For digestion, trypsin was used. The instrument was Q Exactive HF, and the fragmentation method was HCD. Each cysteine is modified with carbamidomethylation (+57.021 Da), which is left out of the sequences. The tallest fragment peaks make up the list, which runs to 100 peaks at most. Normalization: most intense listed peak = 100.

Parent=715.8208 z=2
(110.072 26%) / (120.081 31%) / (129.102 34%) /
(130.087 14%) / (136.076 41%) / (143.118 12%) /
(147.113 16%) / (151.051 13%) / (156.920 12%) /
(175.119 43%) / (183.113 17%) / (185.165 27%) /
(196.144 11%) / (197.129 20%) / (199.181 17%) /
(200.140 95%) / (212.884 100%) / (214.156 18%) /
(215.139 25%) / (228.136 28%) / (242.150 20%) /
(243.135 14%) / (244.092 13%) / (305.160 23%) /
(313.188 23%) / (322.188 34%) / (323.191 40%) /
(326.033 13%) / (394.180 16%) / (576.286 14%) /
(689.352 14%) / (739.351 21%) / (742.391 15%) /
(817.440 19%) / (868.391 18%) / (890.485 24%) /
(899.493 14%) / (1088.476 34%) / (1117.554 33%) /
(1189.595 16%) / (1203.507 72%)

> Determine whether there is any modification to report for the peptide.
No, nothing to report.

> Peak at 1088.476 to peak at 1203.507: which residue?
Peak-to-peak difference 115.031; matches aspartate (D), residue mass 115.027.

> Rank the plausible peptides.
NIDGYEYTWNR - secure

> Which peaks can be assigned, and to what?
{"y1 +R": 175.119, "y4 +TWN": 576.286, "y5 +Y": 739.351, "y6 +E": 868.391, "y8 +GY": 1088.476, "y9 +D": 1203.507, "b2 +NI": 228.136, "a2": 200.140, "Y immonium": 136.076}

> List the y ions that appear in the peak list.
y1, y4, y5, y6, y8 and y9.